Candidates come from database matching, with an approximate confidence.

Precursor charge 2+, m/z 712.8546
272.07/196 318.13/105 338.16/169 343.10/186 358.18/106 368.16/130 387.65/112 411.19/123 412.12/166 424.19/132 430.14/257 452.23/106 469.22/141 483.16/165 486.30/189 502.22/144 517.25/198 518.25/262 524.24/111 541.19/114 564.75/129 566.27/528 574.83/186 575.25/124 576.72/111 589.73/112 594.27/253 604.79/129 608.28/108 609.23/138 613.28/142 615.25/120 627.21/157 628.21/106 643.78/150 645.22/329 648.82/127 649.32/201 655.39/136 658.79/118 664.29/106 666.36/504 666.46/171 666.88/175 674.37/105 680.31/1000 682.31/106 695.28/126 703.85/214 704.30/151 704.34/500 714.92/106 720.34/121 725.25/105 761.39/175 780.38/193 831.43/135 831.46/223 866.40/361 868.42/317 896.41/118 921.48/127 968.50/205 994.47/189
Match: AGAEQHSAGAIAWR - 0.60
Precursor neutral mass: 1423.695 Da
Annotation:
- 831.46: y8
- 968.50: y9
- 648.82: y12++
- 594.27: b6
- 604.79: y11-NH3++
- 368.16: b8-NH3++
- 524.24: b12-NH3++
- 566.27: a6
- 703.85: p-H2O++
- 704.34: p-NH3++

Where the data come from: In terms of species, the sample is from Homo sapiens. Recorded for this sample: strain: NCI-H295R; treatment: control IgG pull-down; extract: immunoprecipitation. Protease for the digest: trypsin. Instrument for these spectra: Bruker Daltonics timsTOF series.